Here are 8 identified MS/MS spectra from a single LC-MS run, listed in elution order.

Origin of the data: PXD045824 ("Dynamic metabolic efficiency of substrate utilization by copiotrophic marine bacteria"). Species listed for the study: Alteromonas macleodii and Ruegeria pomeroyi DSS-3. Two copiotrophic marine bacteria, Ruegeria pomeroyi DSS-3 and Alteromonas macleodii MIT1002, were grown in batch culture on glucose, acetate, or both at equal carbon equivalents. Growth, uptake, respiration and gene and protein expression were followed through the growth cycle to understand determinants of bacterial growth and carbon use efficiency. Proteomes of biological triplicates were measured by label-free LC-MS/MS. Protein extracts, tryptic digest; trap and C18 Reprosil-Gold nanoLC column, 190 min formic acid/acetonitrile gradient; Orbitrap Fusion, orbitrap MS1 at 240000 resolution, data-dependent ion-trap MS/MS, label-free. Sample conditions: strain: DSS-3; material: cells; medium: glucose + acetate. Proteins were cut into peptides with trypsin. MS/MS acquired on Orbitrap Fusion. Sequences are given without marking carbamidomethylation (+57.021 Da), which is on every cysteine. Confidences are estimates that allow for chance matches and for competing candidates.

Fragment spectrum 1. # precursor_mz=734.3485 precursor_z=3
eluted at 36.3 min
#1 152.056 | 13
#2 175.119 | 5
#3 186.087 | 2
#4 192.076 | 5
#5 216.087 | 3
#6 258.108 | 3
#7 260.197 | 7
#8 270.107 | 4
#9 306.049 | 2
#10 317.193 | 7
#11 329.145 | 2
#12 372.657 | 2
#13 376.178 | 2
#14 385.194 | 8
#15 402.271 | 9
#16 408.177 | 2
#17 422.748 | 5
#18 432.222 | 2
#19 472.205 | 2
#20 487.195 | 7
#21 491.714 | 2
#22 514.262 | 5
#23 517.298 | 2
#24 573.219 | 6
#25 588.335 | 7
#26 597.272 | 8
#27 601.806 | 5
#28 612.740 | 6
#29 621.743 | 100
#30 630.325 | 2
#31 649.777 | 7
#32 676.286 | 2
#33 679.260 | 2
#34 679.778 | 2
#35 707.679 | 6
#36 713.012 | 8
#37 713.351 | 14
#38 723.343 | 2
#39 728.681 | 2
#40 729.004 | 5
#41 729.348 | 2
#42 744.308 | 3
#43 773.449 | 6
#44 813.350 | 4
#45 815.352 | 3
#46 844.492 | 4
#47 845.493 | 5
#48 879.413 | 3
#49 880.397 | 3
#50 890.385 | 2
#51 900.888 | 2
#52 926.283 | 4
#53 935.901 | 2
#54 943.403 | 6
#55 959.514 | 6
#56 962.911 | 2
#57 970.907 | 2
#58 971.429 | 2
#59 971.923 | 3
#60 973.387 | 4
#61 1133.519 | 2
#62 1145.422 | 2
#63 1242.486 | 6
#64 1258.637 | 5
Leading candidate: GGGGRPDM(+15.99)AQGGGQDAGKADAAIK
Estimated confidence: 99%
Ions assigned:
#1 152.056 | 13 = ?
#2 175.119 | 5 = ?
#3 186.087 | 2 = ?
#4 192.076 | 5 = ?
#5 216.087 | 3 = ?
#6 258.108 | 3 = int. ADA
#7 260.197 | 7 = y2
#8 270.107 | 4 = ?
#9 306.049 | 2 = ?
#10 317.193 | 7 = ?
#11 329.145 | 2 = int. ADAA
#12 372.657 | 2 = b8(2+)
#13 376.178 | 2 = ?
#14 385.194 | 8 = b5
#15 402.271 | 9 = y4
#16 408.177 | 2 = b9(2+)
#17 422.748 | 5 = y9(2+)
#18 432.222 | 2 = ?
#19 472.205 | 2 = b10(2+)
#20 487.195 | 7 = ?
#21 491.714 | 2 = b11-18(2+)
#22 514.262 | 5 = ?
#23 517.298 | 2 = y5
#24 573.219 | 6 = ?
#25 588.335 | 7 = y6
#26 597.272 | 8 = b7
#27 601.806 | 5 = ?
#28 612.740 | 6 = ?
#29 621.743 | 100 = ?
#30 630.325 | 2 = ?
#31 649.777 | 7 = ?
#32 676.286 | 2 = ?
#33 679.260 | 2 = ?
#34 679.778 | 2 = ?
#35 707.679 | 6 = ?
#36 713.012 | 8 = parent-64(3+)
#37 713.351 | 14 = parent-64(3+) isotope
#38 723.343 | 2 = ?
#39 728.681 | 2 = parent-17(3+)
#40 729.004 | 5 = ?
#41 729.348 | 2 = ?
#42 744.308 | 3 = b8
#43 773.449 | 6 = y8
#44 813.350 | 4 = ?
#45 815.352 | 3 = b9
#46 844.492 | 4 = y9
#47 845.493 | 5 = y9 isotope
#48 879.413 | 3 = ?
#49 880.397 | 3 = ?
#50 890.385 | 2 = ?
#51 900.888 | 2 = ?
#52 926.283 | 4 = ?
#53 935.901 | 2 = b21(2+)
#54 943.403 | 6 = b10
#55 959.514 | 6 = y10
#56 962.911 | 2 = b22-17(2+)
#57 970.907 | 2 = ?
#58 971.429 | 2 = b22(2+)
#59 971.923 | 3 = b22(2+) isotope
#60 973.387 | 4 = ?
#61 1133.519 | 2 = ?
#62 1145.422 | 2 = ?
#63 1242.486 | 6 = ?
#64 1258.637 | 5 = y14

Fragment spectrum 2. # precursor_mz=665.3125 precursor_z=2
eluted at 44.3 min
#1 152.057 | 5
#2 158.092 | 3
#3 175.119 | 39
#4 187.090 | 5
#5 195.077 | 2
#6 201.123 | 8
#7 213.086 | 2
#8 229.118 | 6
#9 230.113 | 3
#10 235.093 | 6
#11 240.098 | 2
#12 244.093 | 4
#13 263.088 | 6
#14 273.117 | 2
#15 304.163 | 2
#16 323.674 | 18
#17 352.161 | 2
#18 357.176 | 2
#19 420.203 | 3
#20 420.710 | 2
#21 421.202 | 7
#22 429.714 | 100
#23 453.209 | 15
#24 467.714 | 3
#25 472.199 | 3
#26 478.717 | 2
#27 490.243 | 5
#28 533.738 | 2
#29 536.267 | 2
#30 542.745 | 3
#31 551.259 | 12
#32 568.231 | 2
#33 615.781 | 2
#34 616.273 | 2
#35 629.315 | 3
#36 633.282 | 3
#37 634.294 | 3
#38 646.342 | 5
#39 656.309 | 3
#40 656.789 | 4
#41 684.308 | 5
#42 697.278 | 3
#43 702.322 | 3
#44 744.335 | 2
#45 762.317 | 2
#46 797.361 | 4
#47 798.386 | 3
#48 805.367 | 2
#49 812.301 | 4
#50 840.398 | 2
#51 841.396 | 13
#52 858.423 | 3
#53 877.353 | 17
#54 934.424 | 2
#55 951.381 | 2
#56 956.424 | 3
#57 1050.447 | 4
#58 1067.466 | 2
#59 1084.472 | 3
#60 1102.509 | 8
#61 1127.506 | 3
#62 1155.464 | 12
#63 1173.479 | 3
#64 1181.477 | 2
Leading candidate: VEQDPDRWER
Estimated confidence: 99%
Ions assigned:
#1 152.057 | 5 = ?
#2 158.092 | 3 = y1-17
#3 175.119 | 39 = y1
#4 187.090 | 5 = ?
#5 195.077 | 2 = ?
#6 201.123 | 8 = a2
#7 213.086 | 2 = int. DP
#8 229.118 | 6 = b2
#9 230.113 | 3 = ?
#10 235.093 | 6 = ?
#11 240.098 | 2 = ?
#12 244.093 | 4 = int. QD
#13 263.088 | 6 = ?
#14 273.117 | 2 = ?
#15 304.163 | 2 = y2
#16 323.674 | 18 = ?
#17 352.161 | 2 = ?
#18 357.176 | 2 = b3
#19 420.203 | 3 = ?
#20 420.710 | 2 = y6-18(2+)
#21 421.202 | 7 = y6-17(2+)
#22 429.714 | 100 = y6(2+)
#23 453.209 | 15 = ?
#24 467.714 | 3 = ?
#25 472.199 | 3 = b4
#26 478.717 | 2 = y7-17(2+)
#27 490.243 | 5 = y3
#28 533.738 | 2 = ?
#29 536.267 | 2 = ?
#30 542.745 | 3 = y8-17(2+)
#31 551.259 | 12 = y8(2+)
#32 568.231 | 2 = ?
#33 615.781 | 2 = y9(2+)
#34 616.273 | 2 = ?
#35 629.315 | 3 = y4-17
#36 633.282 | 3 = ?
#37 634.294 | 3 = ?
#38 646.342 | 5 = y4
#39 656.309 | 3 = parent-18(2+)
#40 656.789 | 4 = parent-17(2+)
#41 684.308 | 5 = int. PDRWE
#42 697.278 | 3 = ?
#43 702.322 | 3 = ?
#44 744.335 | 2 = y5-17
#45 762.317 | 2 = ?
#46 797.361 | 4 = ?
#47 798.386 | 3 = ?
#48 805.367 | 2 = ?
#49 812.301 | 4 = ?
#50 840.398 | 2 = b7
#51 841.396 | 13 = y6-17
#52 858.423 | 3 = y6
#53 877.353 | 17 = ?
#54 934.424 | 2 = ?
#55 951.381 | 2 = ?
#56 956.424 | 3 = y7-17
#57 1050.447 | 4 = ?
#58 1067.466 | 2 = ?
#59 1084.472 | 3 = y8-17
#60 1102.509 | 8 = ?
#61 1127.506 | 3 = ?
#62 1155.464 | 12 = ?
#63 1173.479 | 3 = ?
#64 1181.477 | 2 = ?
Apparently also in the isolation window: TQPAHYVDMNR/2 at m/z 666.31, with b2 230.113; y3 420.203; y5 634.294; y6 797.361; y7 934.424; y9 1102.509

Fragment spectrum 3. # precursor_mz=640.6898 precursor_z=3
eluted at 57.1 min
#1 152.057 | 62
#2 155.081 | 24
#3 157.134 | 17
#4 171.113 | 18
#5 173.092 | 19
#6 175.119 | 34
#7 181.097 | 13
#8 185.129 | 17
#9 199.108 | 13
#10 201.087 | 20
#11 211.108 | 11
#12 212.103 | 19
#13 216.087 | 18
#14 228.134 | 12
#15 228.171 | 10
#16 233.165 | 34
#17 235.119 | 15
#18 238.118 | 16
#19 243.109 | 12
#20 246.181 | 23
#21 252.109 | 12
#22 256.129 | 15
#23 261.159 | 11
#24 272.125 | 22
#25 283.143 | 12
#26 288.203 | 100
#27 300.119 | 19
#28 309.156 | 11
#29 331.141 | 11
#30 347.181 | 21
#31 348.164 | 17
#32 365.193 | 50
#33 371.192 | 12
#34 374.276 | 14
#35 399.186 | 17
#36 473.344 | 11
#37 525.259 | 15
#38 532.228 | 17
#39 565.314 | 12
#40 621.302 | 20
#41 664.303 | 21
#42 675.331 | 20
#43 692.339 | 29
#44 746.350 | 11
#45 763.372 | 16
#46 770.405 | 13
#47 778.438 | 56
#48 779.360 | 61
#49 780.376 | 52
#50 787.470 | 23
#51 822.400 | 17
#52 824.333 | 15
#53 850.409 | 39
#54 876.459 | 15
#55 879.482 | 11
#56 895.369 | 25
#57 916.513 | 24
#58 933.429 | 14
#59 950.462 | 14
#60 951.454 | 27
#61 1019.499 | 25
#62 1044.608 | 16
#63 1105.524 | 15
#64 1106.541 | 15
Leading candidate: LNHPSDVLKEGQEVKVK
Estimated confidence: 99%
Ions assigned:
#1 152.057 | 62 = ?
#2 155.081 | 24 = ?
#3 157.134 | 17 = ?
#4 171.113 | 18 = ?
#5 173.092 | 19 = ?
#6 175.119 | 34 = ?
#7 181.097 | 13 = ?
#8 185.129 | 17 = ?
#9 199.108 | 13 = ?
#10 201.087 | 20 = ?
#11 211.108 | 11 = b2-17
#12 212.103 | 19 = ?
#13 216.087 | 18 = ?
#14 228.134 | 12 = b2
#15 228.171 | 10 = y2-18
#16 233.165 | 34 = ?
#17 235.119 | 15 = ?
#18 238.118 | 16 = ?
#19 243.109 | 12 = ?
#20 246.181 | 23 = y2
#21 252.109 | 12 = ?
#22 256.129 | 15 = ?
#23 261.159 | 11 = ?
#24 272.125 | 22 = ?
#25 283.143 | 12 = ?
#26 288.203 | 100 = ?
#27 300.119 | 19 = int. PSD
#28 309.156 | 11 = ?
#29 331.141 | 11 = ?
#30 347.181 | 21 = b3-18
#31 348.164 | 17 = b3-17
#32 365.193 | 50 = b3
#33 371.192 | 12 = ?
#34 374.276 | 14 = y3
#35 399.186 | 17 = int. PSDV
#36 473.344 | 11 = y4
#37 525.259 | 15 = ?
#38 532.228 | 17 = ?
#39 565.314 | 12 = ?
#40 621.302 | 20 = ?
#41 664.303 | 21 = b6
#42 675.331 | 20 = ?
#43 692.339 | 29 = ?
#44 746.350 | 11 = b7-17
#45 763.372 | 16 = b7
#46 770.405 | 13 = ?
#47 778.438 | 56 = y14(2+)
#48 779.360 | 61 = ?
#49 780.376 | 52 = ?
#50 787.470 | 23 = y7
#51 822.400 | 17 = ?
#52 824.333 | 15 = ?
#53 850.409 | 39 = ?
#54 876.459 | 15 = b8
#55 879.482 | 11 = ?
#56 895.369 | 25 = ?
#57 916.513 | 24 = y8
#58 933.429 | 14 = ?
#59 950.462 | 14 = ?
#60 951.454 | 27 = ?
#61 1019.499 | 25 = ?
#62 1044.608 | 16 = y9
#63 1105.524 | 15 = ?
#64 1106.541 | 15 = ?
Apparently also in the isolation window: ATGPTASASMDIR/2 at m/z 639.31, with b2 173.092; y1 175.119; y2 288.203; y5 621.302; y6 692.339; y8 850.409; y9 951.454; y11 1105.524

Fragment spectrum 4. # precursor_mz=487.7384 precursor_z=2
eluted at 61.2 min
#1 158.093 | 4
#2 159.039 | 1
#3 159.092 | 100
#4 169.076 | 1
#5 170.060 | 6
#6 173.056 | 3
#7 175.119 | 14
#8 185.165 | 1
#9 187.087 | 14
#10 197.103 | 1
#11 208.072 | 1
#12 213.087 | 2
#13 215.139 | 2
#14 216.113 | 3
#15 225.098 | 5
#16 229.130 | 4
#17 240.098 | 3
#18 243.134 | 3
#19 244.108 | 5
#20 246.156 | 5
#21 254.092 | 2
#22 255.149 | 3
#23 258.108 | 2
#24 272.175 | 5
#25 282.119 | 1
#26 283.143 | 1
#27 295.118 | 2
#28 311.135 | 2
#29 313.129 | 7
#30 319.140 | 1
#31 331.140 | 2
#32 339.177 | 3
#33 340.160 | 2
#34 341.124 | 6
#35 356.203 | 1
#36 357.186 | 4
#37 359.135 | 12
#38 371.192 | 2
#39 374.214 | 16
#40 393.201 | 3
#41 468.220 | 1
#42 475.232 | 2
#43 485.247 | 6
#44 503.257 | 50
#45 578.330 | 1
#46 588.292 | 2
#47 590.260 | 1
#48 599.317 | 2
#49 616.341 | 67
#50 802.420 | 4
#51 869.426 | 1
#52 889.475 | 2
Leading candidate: DGWIEQAR
Estimated confidence: 99%
Ions assigned:
#1 158.093 | 4 = y1-17
#2 159.039 | 1 = ?
#3 159.092 | 100 = Imm-W
#4 169.076 | 1 = ?
#5 170.060 | 6 = ?
#6 173.056 | 3 = b2
#7 175.119 | 14 = y1
#8 185.165 | 1 = ?
#9 187.087 | 14 = ?
#10 197.103 | 1 = ?
#11 208.072 | 1 = ?
#12 213.087 | 2 = ?
#13 215.139 | 2 = int. IE-28
#14 216.113 | 3 = int. GW-28
#15 225.098 | 5 = ?
#16 229.130 | 4 = y2-17
#17 240.098 | 3 = int. EQ-18
#18 243.134 | 3 = int. IE
#19 244.108 | 5 = int. GW
#20 246.156 | 5 = y2
#21 254.092 | 2 = ?
#22 255.149 | 3 = ?
#23 258.108 | 2 = int. EQ
#24 272.175 | 5 = ?
#25 282.119 | 1 = ?
#26 283.143 | 1 = ?
#27 295.118 | 2 = ?
#28 311.135 | 2 = ?
#29 313.129 | 7 = ?
#30 319.140 | 1 = ?
#31 331.140 | 2 = a3
#32 339.177 | 3 = ?
#33 340.160 | 2 = ?
#34 341.124 | 6 = b3-18
#35 356.203 | 1 = y3-18
#36 357.186 | 4 = y3-17
#37 359.135 | 12 = b3
#38 371.192 | 2 = int. IEQ
#39 374.214 | 16 = y3
#40 393.201 | 3 = y6-17(2+)
#41 468.220 | 1 = ?
#42 475.232 | 2 = ?
#43 485.247 | 6 = y4-18
#44 503.257 | 50 = y4
#45 578.330 | 1 = ?
#46 588.292 | 2 = ?
#47 590.260 | 1 = ?
#48 599.317 | 2 = y5-17
#49 616.341 | 67 = y5
#50 802.420 | 4 = y6
#51 869.426 | 1 = ?
#52 889.475 | 2 = ?

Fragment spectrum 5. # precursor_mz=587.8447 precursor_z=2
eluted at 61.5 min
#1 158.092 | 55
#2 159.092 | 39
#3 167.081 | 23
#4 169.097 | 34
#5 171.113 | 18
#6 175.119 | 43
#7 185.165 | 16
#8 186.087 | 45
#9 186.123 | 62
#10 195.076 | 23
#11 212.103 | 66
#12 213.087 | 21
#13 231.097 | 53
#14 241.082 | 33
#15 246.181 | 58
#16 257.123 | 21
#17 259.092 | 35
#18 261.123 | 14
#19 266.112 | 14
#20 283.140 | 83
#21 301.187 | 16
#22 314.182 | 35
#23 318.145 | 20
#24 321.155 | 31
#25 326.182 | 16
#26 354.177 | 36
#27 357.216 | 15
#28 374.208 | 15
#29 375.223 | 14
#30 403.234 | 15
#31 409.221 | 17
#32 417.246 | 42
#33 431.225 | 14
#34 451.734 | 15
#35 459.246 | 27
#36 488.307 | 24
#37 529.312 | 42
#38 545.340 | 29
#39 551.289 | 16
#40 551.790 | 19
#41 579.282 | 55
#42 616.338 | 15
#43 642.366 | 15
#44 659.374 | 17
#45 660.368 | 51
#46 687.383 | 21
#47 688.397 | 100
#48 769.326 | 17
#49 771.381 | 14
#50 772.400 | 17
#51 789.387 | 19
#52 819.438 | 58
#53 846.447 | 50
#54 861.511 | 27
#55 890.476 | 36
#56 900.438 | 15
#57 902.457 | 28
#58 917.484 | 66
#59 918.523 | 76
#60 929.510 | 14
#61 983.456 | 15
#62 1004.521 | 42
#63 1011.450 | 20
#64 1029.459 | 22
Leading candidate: AGKGPYILEVK
Estimated confidence: 90%
Ions assigned:
#1 158.092 | 55 = ?
#2 159.092 | 39 = ?
#3 167.081 | 23 = ?
#4 169.097 | 34 = ?
#5 171.113 | 18 = ?
#6 175.119 | 43 = ?
#7 185.165 | 16 = ?
#8 186.087 | 45 = ?
#9 186.123 | 62 = ?
#10 195.076 | 23 = ?
#11 212.103 | 66 = ?
#12 213.087 | 21 = ?
#13 231.097 | 53 = ?
#14 241.082 | 33 = ?
#15 246.181 | 58 = y2
#16 257.123 | 21 = ?
#17 259.092 | 35 = ?
#18 261.123 | 14 = ?
#19 266.112 | 14 = ?
#20 283.140 | 83 = ?
#21 301.187 | 16 = ?
#22 314.182 | 35 = b4
#23 318.145 | 20 = ?
#24 321.155 | 31 = ?
#25 326.182 | 16 = ?
#26 354.177 | 36 = ?
#27 357.216 | 15 = y3-18
#28 374.208 | 15 = ?
#29 375.223 | 14 = y3
#30 403.234 | 15 = ?
#31 409.221 | 17 = ?
#32 417.246 | 42 = ?
#33 431.225 | 14 = ?
#34 451.734 | 15 = ?
#35 459.246 | 27 = ?
#36 488.307 | 24 = y4
#37 529.312 | 42 = ?
#38 545.340 | 29 = ?
#39 551.289 | 16 = ?
#40 551.790 | 19 = ?
#41 579.282 | 55 = ?
#42 616.338 | 15 = ?
#43 642.366 | 15 = ?
#44 659.374 | 17 = ?
#45 660.368 | 51 = ?
#46 687.383 | 21 = b7
#47 688.397 | 100 = ?
#48 769.326 | 17 = ?
#49 771.381 | 14 = ?
#50 772.400 | 17 = ?
#51 789.387 | 19 = ?
#52 819.438 | 58 = ?
#53 846.447 | 50 = ?
#54 861.511 | 27 = y7
#55 890.476 | 36 = ?
#56 900.438 | 15 = ?
#57 902.457 | 28 = ?
#58 917.484 | 66 = ?
#59 918.523 | 76 = y8
#60 929.510 | 14 = b9
#61 983.456 | 15 = ?
#62 1004.521 | 42 = ?
#63 1011.450 | 20 = ?
#64 1029.459 | 22 = ?
Apparently also in the isolation window: APNAMGTLGNVK/2 at m/z 586.81, with b2 169.097; b3 283.140; b4 354.177; y4 417.246; y7 688.397; y8 819.438; y9 890.476; y10 1004.521

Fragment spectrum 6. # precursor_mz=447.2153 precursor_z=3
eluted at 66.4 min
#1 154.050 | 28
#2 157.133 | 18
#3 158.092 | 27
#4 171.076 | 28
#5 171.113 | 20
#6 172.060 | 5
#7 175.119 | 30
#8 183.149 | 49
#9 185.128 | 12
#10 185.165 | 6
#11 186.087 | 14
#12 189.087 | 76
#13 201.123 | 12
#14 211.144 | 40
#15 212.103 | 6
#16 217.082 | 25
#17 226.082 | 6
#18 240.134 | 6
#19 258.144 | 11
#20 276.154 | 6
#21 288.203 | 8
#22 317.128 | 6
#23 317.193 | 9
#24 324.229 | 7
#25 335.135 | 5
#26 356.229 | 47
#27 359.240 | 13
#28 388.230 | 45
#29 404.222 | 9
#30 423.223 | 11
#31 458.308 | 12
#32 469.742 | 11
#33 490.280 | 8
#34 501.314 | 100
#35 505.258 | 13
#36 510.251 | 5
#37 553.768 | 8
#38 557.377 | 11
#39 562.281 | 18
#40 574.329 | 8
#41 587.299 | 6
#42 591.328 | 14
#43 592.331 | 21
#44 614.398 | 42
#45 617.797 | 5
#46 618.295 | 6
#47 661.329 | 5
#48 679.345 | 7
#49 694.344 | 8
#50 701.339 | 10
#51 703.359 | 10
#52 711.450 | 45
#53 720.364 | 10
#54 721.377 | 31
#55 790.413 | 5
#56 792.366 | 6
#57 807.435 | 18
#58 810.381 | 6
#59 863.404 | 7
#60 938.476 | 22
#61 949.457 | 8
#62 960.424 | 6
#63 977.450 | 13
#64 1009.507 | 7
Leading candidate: SENAMIRDFEK
Estimated confidence: 99%
Ions assigned:
#1 154.050 | 28 = ?
#2 157.133 | 18 = ?
#3 158.092 | 27 = ?
#4 171.076 | 28 = ?
#5 171.113 | 20 = ?
#6 172.060 | 5 = ?
#7 175.119 | 30 = ?
#8 183.149 | 49 = ?
#9 185.128 | 12 = ?
#10 185.165 | 6 = ?
#11 186.087 | 14 = ?
#12 189.087 | 76 = a2
#13 201.123 | 12 = ?
#14 211.144 | 40 = ?
#15 212.103 | 6 = ?
#16 217.082 | 25 = b2
#17 226.082 | 6 = ?
#18 240.134 | 6 = ?
#19 258.144 | 11 = y2-18
#20 276.154 | 6 = y2
#21 288.203 | 8 = ?
#22 317.128 | 6 = int. NAM
#23 317.193 | 9 = ?
#24 324.229 | 7 = ?
#25 335.135 | 5 = ?
#26 356.229 | 47 = ?
#27 359.240 | 13 = ?
#28 388.230 | 45 = ?
#29 404.222 | 9 = y6(2+)
#30 423.223 | 11 = y3
#31 458.308 | 12 = ?
#32 469.742 | 11 = y7(2+)
#33 490.280 | 8 = ?
#34 501.314 | 100 = ?
#35 505.258 | 13 = y8(2+)
#36 510.251 | 5 = ?
#37 553.768 | 8 = y9-17(2+)
#38 557.377 | 11 = ?
#39 562.281 | 18 = y9(2+)
#40 574.329 | 8 = ?
#41 587.299 | 6 = ?
#42 591.328 | 14 = ?
#43 592.331 | 21 = ?
#44 614.398 | 42 = ?
#45 617.797 | 5 = y10-18(2+)
#46 618.295 | 6 = y10-17(2+)
#47 661.329 | 5 = ?
#48 679.345 | 7 = ?
#49 694.344 | 8 = y5
#50 701.339 | 10 = ?
#51 703.359 | 10 = ?
#52 711.450 | 45 = ?
#53 720.364 | 10 = ?
#54 721.377 | 31 = ?
#55 790.413 | 5 = y6-17
#56 792.366 | 6 = ?
#57 807.435 | 18 = y6
#58 810.381 | 6 = ?
#59 863.404 | 7 = ?
#60 938.476 | 22 = y7
#61 949.457 | 8 = ?
#62 960.424 | 6 = ?
#63 977.450 | 13 = ?
#64 1009.507 | 7 = y8

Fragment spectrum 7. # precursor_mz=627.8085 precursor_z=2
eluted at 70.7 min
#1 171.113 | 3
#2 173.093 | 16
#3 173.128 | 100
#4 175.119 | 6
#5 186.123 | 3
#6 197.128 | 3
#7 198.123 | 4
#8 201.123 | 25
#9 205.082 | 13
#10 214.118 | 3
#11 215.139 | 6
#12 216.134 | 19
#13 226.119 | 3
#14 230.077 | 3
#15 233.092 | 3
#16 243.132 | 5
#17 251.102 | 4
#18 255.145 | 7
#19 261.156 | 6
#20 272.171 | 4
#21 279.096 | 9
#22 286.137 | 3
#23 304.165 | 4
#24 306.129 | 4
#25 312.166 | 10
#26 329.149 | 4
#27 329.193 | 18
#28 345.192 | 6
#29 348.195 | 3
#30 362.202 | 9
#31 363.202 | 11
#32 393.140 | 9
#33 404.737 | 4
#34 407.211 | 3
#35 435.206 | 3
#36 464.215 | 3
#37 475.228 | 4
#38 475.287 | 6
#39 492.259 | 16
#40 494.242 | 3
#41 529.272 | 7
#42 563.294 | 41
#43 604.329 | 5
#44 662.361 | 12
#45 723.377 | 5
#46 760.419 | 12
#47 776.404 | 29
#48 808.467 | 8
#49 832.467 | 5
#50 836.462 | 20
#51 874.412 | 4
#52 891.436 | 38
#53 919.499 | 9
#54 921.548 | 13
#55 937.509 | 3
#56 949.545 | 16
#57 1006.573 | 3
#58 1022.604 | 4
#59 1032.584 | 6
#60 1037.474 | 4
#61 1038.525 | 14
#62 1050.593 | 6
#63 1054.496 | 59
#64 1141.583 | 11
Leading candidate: SIYDNVAYGPR
Estimated confidence: 99%
Ions assigned:
#1 171.113 | 3 = int. VA
#2 173.093 | 16 = ?
#3 173.128 | 100 = a2
#4 175.119 | 6 = y1
#5 186.123 | 3 = int. NV-28
#6 197.128 | 3 = ?
#7 198.123 | 4 = ?
#8 201.123 | 25 = b2
#9 205.082 | 13 = ?
#10 214.118 | 3 = int. NV
#11 215.139 | 6 = ?
#12 216.134 | 19 = ?
#13 226.119 | 3 = ?
#14 230.077 | 3 = int. DN
#15 233.092 | 3 = ?
#16 243.132 | 5 = ?
#17 251.102 | 4 = int. YD-28
#18 255.145 | 7 = y2-17
#19 261.156 | 6 = ?
#20 272.171 | 4 = y2
#21 279.096 | 9 = int. YD
#22 286.137 | 3 = ?
#23 304.165 | 4 = ?
#24 306.129 | 4 = ?
#25 312.166 | 10 = y3-17
#26 329.149 | 4 = ?
#27 329.193 | 18 = y3
#28 345.192 | 6 = ?
#29 348.195 | 3 = ?
#30 362.202 | 9 = ?
#31 363.202 | 11 = ?
#32 393.140 | 9 = int. YDN
#33 404.737 | 4 = ?
#34 407.211 | 3 = ?
#35 435.206 | 3 = ?
#36 464.215 | 3 = ?
#37 475.228 | 4 = y4-17
#38 475.287 | 6 = ?
#39 492.259 | 16 = y4
#40 494.242 | 3 = ?
#41 529.272 | 7 = ?
#42 563.294 | 41 = y5
#43 604.329 | 5 = ?
#44 662.361 | 12 = y6
#45 723.377 | 5 = ?
#46 760.419 | 12 = ?
#47 776.404 | 29 = y7
#48 808.467 | 8 = ?
#49 832.467 | 5 = ?
#50 836.462 | 20 = ?
#51 874.412 | 4 = y8-17
#52 891.436 | 38 = y8
#53 919.499 | 9 = ?
#54 921.548 | 13 = ?
#55 937.509 | 3 = ?
#56 949.545 | 16 = ?
#57 1006.573 | 3 = ?
#58 1022.604 | 4 = ?
#59 1032.584 | 6 = ?
#60 1037.474 | 4 = y9-17
#61 1038.525 | 14 = ?
#62 1050.593 | 6 = ?
#63 1054.496 | 59 = y9
#64 1141.583 | 11 = ?
Apparently also in the isolation window: ISGDRPPLLTAD/2 at m/z 627.84, with y2 205.082; y3 306.129; b5 529.272; b7 723.377; b8 836.462; b9 949.545; b10 1050.593; y11 1141.583

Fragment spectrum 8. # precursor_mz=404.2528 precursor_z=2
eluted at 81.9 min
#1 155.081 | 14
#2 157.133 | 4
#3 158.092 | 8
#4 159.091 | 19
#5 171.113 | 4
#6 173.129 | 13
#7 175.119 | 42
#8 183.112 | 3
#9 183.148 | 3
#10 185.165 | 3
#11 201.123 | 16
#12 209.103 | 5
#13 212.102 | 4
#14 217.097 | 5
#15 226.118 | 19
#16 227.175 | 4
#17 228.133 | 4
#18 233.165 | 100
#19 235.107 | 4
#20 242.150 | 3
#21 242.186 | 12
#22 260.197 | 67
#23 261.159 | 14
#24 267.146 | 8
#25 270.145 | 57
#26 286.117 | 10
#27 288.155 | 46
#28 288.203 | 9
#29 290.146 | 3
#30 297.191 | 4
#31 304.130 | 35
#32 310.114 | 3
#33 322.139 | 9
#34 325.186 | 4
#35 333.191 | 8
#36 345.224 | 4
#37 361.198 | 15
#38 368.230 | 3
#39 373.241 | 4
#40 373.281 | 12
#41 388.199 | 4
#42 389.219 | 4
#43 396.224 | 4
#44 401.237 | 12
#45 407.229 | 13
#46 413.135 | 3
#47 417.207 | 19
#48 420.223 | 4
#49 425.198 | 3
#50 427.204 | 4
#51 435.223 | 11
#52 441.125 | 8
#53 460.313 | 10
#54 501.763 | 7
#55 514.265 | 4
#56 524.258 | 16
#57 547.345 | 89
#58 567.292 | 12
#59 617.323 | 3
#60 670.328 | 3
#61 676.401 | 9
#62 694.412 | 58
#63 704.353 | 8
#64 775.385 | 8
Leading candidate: LFSSILK
Estimated confidence: 99%
Ions assigned:
#1 155.081 | 14 = ?
#2 157.133 | 4 = ?
#3 158.092 | 8 = ?
#4 159.091 | 19 = ?
#5 171.113 | 4 = ?
#6 173.129 | 13 = int. SI-28
#7 175.119 | 42 = ?
#8 183.112 | 3 = int. SI-18
#9 183.148 | 3 = ?
#10 185.165 | 3 = ?
#11 201.123 | 16 = int. SI
#12 209.103 | 5 = ?
#13 212.102 | 4 = ?
#14 217.097 | 5 = int. FS-18
#15 226.118 | 19 = ?
#16 227.175 | 4 = int. IL
#17 228.133 | 4 = ?
#18 233.165 | 100 = a2
#19 235.107 | 4 = int. FS
#20 242.150 | 3 = ?
#21 242.186 | 12 = y2-18
#22 260.197 | 67 = y2
#23 261.159 | 14 = b2
#24 267.146 | 8 = ?
#25 270.145 | 57 = int. SSI-18
#26 286.117 | 10 = ?
#27 288.155 | 46 = int. SSI
#28 288.203 | 9 = ?
#29 290.146 | 3 = ?
#30 297.191 | 4 = ?
#31 304.130 | 35 = int. FSS-18
#32 310.114 | 3 = ?
#33 322.139 | 9 = int. FSS
#34 325.186 | 4 = ?
#35 333.191 | 8 = ?
#36 345.224 | 4 = ?
#37 361.198 | 15 = ?
#38 368.230 | 3 = ?
#39 373.241 | 4 = ?
#40 373.281 | 12 = y3
#41 388.199 | 4 = ?
#42 389.219 | 4 = ?
#43 396.224 | 4 = ?
#44 401.237 | 12 = int. SSIL
#45 407.229 | 13 = a4
#46 413.135 | 3 = ?
#47 417.207 | 19 = ?
#48 420.223 | 4 = ?
#49 425.198 | 3 = ?
#50 427.204 | 4 = ?
#51 435.223 | 11 = b4
#52 441.125 | 8 = ?
#53 460.313 | 10 = y4
#54 501.763 | 7 = ?
#55 514.265 | 4 = ?
#56 524.258 | 16 = ?
#57 547.345 | 89 = y5
#58 567.292 | 12 = ?
#59 617.323 | 3 = ?
#60 670.328 | 3 = ?
#61 676.401 | 9 = y6-18
#62 694.412 | 58 = y6
#63 704.353 | 8 = ?
#64 775.385 | 8 = ?
Apparently also in the isolation window: LPGAVAHFSWK/3 at m/z 404.89, with y2 333.191; y3 420.223; y4 567.292; y5 704.353; y6 775.385